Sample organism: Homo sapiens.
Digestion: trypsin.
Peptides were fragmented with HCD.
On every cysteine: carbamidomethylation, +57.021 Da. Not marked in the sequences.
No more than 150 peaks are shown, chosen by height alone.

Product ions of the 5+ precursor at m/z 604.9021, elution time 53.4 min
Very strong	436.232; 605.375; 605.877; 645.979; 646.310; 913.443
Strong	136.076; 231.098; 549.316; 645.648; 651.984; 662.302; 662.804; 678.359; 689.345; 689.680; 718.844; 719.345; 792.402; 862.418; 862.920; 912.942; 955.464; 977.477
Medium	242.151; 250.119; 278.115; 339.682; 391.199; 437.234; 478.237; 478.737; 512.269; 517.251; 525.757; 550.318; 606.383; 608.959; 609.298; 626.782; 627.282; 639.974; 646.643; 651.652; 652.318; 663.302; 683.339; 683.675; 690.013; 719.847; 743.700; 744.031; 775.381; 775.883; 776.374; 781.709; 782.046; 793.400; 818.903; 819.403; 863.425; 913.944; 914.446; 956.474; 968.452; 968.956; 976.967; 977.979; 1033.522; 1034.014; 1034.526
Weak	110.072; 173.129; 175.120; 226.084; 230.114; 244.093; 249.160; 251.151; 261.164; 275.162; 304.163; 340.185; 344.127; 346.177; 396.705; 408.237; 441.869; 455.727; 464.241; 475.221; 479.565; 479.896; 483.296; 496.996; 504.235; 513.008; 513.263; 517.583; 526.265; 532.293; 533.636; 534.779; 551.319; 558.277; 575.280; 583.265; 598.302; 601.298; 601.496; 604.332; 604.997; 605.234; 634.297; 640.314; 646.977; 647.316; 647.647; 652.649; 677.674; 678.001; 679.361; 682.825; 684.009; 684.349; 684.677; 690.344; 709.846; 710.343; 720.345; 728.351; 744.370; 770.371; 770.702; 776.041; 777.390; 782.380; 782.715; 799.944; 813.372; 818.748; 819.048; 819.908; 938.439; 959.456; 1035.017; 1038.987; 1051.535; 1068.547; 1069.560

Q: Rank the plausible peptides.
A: HLGQIENYLQTSSLLASDHHLTEEER
Confidence: 99%

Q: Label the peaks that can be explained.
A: 175.120 is y1, 304.163 is y2, 776.374 is y6, 913.443 is y7, 525.757 is y8^2, 583.265 is y9^2, 626.782 is y10^2, 662.302 is y11^2, 441.869 is y11^3, 718.844 is y12^2, 479.565 is y12^3, 775.381 is y13^2, 818.903 is y14^2, 862.418 is y15^2, 575.280 is y15^3, 912.942 is y16^2, 608.959 is y16^3, 976.967 is y17^2, 651.652 is y17^3, 1033.522 is y18^2, 689.345 is y18^3, 743.700 is y19^3, 781.709 is y20^3, 251.151 is b2, 436.232 is b4, 549.316 is b5, 275.162 is b5^2, 678.359 is b6, 339.682 is b6^2, 792.402 is b7, 396.705 is b7^2, 955.464 is b8, 478.237 is b8^2, 1068.547 is b9, 534.779 is b9^2, 709.846 is y12-18^2, 968.452 is y17-17^2, 532.293 is b5-17, 938.439 is b8-17, 1051.535 is b9-17, 977.477 is b18-17^2, 408.237 is a4, 601.298 is prec-18^5, 601.496 is prec-17^5, 226.084 is EN-18 internal, 230.114 is QT internal, 231.098 is TE internal, 242.151 is QI internal, 244.093 is EN internal, 250.119 is NY-28 internal, 278.115 is NY internal, 391.199 is NYL internal, 110.072 is immonium H, 136.076 is immonium Y, 340.185 is b6^2 isotope, 437.234 is b4 isotope, 478.737 is b8^2 isotope, 479.896 is y12^3 isotope, 550.318 is b5 isotope, 551.319 is b5 2nd isotope, 609.298 is y16^3 isotope, 627.282 is y10^2 isotope, 651.984 is y17^3 isotope, 652.318 is y17^3 2nd isotope, 652.649 is y17^3 3rd isotope, 662.804 is y11^2 isotope, 663.302 is y11^2 2nd isotope, 679.361 is b6 isotope, 689.680 is y18^3 isotope, 690.013 is y18^3 2nd isotope, 690.344 is y18^3 3rd isotope, 710.343 is y12-18^2 isotope, 719.345 is y12^2 isotope, 719.847 is y12^2 2nd isotope, 720.345 is y12^2 3rd isotope, 744.031 is y19^3 isotope, 744.370 is y19^3 2nd isotope, 775.883 is y13^2 isotope, 782.046 is y20^3 isotope, 782.380 is y20^3 2nd isotope, 782.715 is y20^3 3rd isotope, 793.400 is b7 isotope, 819.403 is y14^2 isotope, 819.908 is y14^2 2nd isotope, 862.920 is y15^2 isotope, 863.425 is y15^2 2nd isotope, 914.446 is y7 isotope, 956.474 is b8 isotope, 968.956 is y17-17^2 isotope, 977.979 is b18-17^2 isotope

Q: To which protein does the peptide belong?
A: Trafficking protein particle complex subunit 10 (TRAPPC10, P48553), residues 531 to 556.